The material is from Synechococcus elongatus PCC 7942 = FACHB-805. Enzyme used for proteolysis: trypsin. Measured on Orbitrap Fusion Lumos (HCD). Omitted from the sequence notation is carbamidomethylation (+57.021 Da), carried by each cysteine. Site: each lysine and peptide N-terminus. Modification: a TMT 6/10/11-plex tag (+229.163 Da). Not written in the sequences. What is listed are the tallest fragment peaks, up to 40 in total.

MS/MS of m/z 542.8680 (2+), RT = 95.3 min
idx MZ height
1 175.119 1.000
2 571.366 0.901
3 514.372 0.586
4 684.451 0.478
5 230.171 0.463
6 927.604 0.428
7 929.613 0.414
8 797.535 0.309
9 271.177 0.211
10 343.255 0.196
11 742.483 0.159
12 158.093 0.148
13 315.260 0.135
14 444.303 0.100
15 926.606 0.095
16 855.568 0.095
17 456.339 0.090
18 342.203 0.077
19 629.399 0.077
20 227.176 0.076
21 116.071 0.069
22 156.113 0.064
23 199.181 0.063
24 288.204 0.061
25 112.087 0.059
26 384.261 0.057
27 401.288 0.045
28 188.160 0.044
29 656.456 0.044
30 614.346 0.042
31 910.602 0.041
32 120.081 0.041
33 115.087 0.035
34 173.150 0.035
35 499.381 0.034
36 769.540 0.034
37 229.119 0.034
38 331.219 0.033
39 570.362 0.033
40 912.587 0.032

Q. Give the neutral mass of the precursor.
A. 1083.721 Da = 2 × (m/z − 1.00728).

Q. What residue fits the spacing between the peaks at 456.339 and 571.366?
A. The residue mass of aspartate (D) is 115.027, which matches the gap of 115.027.

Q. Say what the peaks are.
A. y1 at 175.12, y2 at 288.20, y3 at 401.29, y4 at 514.37, y5 at 629.40, y6 at 742.48, b1 at 343.26, b2 at 456.34, b3 at 571.37, b4 at 684.45, b5 at 797.54, y1-NH3 at 158.09, y2-NH3 at 271.18, y3-NH3 at 384.26, a1 at 315.26, a4 at 656.46, a5 at 769.54, internal IL-CO at 199.18, internal IL at 227.18, internal LD at 229.12, internal LDI at 342.20, imm. R-NH3 at 112.09, tag ion at 230.17

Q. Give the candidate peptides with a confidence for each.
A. LLDILLR
ID confidence: 99%
Competing matches: none close

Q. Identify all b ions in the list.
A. b1, b2, b3, b4 and b5.

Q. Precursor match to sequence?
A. The expected m/z is 542.8682, making the error -0.4 ppm.